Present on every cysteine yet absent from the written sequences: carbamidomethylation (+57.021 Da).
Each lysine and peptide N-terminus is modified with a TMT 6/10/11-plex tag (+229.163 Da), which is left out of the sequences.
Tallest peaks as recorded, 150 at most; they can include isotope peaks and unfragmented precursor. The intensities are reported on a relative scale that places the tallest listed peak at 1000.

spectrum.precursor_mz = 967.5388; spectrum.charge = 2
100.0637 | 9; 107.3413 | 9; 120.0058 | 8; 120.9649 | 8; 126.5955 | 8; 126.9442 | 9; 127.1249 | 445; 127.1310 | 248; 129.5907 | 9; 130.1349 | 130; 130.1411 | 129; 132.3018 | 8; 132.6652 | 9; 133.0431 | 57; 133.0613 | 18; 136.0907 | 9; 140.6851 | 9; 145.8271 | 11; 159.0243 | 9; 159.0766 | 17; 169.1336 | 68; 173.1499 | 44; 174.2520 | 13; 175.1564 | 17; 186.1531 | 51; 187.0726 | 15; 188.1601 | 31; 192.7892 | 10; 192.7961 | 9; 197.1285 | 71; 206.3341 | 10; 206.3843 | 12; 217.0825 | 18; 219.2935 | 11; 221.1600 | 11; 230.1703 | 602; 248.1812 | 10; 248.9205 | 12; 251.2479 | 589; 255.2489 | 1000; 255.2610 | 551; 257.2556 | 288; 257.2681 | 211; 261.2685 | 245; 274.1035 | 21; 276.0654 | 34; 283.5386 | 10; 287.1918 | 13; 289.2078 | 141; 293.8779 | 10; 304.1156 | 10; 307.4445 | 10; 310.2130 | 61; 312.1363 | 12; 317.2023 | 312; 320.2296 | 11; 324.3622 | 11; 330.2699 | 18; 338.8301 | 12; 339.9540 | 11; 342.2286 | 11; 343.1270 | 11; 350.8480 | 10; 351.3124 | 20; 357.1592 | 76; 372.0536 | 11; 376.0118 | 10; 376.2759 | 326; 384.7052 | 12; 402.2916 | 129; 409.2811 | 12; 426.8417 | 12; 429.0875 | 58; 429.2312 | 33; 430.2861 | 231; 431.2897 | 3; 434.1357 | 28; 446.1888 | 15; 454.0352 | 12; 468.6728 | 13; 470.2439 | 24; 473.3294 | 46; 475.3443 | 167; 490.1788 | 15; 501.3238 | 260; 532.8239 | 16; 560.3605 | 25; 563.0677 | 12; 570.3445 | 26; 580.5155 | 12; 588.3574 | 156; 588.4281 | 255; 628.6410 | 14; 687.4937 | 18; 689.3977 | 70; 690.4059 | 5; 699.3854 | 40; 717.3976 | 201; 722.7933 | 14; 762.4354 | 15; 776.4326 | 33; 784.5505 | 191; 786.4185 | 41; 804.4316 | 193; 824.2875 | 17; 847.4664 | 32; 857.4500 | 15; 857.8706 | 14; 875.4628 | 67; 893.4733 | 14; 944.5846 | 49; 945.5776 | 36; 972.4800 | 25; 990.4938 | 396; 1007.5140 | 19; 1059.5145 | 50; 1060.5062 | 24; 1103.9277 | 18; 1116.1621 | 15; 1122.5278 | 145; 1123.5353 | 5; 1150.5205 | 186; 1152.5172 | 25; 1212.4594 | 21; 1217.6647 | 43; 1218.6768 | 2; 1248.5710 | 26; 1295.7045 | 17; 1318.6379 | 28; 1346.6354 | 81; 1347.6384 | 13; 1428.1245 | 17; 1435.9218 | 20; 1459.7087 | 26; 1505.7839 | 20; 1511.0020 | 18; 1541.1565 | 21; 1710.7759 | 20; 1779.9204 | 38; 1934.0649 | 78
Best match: SLASESADCPVLVK, probability 99%
Mods: only the fixed ones | Chemical formula: C78[13C]8H146N18[15N]2O27S | Theoretical neutral mass: 1933.0596 Da | Bond coverage: 13 of 13 | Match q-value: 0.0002 | Source protein: Serine protease 59, putative (A0A3Q2FIF7) | Residues: 195-208 | Taxon: Cyprinodon variegatus | Precursor neutral mass: 1933.063 Da
What each peak is: 230.17 cleaved tag, 127.12 reporter ion, 990.49 b8, 376.28 y1, 317.20 b1, 501.32 b3, 588.43 y3, 127.13 reporter ion, 430.29 b2, 717.40 b5, 804.43 b6, 784.55 y5, 1150.52 b9, 475.34 y2, 588.36 b4, 1122.53 a9, 289.21 a1, 130.13 reporter ion, 130.14 reporter ion, 402.29 a2, 1346.64 b11, 1934.06 p, 357.16 int CPV, 197.13 int PV, 169.13 int PV-CO, 875.46 b7, 310.21 int PVL, 133.04 imm. C(cam), 944.58 y6, 473.33 a3, 1217.66 y9, 786.42 b6-H2O, 699.39 b5-H2O, 276.07 int DC, 776.43 a6, 847.47 a7, 434.14 int SADC, 570.34 b4-H2O, 972.48 b8-H2O, 560.36 a4, 470.24 int CPVL, 274.10 int SAD, 217.08 int SE, 687.49 y4, 159.08 int AS, 187.07 int AD, 857.45 b7-H2O, 1347.64 b11 M+1, 409.28 int PVLV, 304.12 int SES, 1123.54 a9 M+1, 431.29 b2 M+1, 1218.68 y9 M+1

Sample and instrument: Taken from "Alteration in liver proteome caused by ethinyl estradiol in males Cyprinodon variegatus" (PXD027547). The sample was obtained from Cyprinodon variegatus. Recorded for this sample: run type: fraction series; material: liver; sex: male; TMT mix: 5 ethinyl estradiol 100 ng/L pools and 5 solvent control (DMSO) pools; time: 7 days exposure. Protein cleavage by trypsin. Tandem mass spectra were obtained on LTQ Orbitrap Elite.